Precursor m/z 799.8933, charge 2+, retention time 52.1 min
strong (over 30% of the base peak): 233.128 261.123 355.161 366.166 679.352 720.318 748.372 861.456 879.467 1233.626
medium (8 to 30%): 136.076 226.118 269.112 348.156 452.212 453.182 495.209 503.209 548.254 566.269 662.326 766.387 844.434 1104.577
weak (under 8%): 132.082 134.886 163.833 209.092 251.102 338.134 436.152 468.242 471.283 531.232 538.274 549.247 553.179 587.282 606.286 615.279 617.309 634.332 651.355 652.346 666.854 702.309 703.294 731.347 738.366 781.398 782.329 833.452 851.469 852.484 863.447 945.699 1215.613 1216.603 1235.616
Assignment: NHSNLLSLPQEPYS - 65%; NHNSLLSLPQEPYS - 10%; another sequence or form - 25%
The order of two neighbouring residues is in doubt.
Measured neutral mass: 1597.772 Da
Peak annotations, assuming the first: immonium Y (136.076), int(PQ) (226.118), int(PY-28) (233.128), y2-18 (251.102), int(PY) (261.123), y2 (269.112), y3-18 (348.156), int(PQE) (355.161), y3 (366.166), b4-17 (436.152), int(PQEP) (452.212), b4 (453.182), int(LPQE) (468.242), y4 (495.209), a5 (538.274), b5-18 (548.254), b5-17 (549.247), b5 (566.269), int(PQEPY) (615.279), b11(2+) (617.309), a6 (651.355), b6-17 (662.326), b6 (679.352), y6-18 (702.309), y6-17 (703.294), y6 (720.318), b13-18(2+) (738.366), b7-18 (748.372), b7 (766.387), a8 (851.469), b8-18 (861.456), b8 (879.467), b10 (1104.577), b11-18 (1215.613), b11-17 (1216.603), b11 (1233.626)

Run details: This sample is of Homo sapiens origin. Sample conditions: strain: C1R.B*07:02; material: B-lymphoblastoid cells; genotype: transfected with HLA-B*07:02; treatment: uninfected; extract: HLA class I peptides immunopurified with W6/32 antibody; fraction: pool 1. A protease was not used on the sample before the peptides were measured. The experiment used Q Exactive as its mass spectrometer.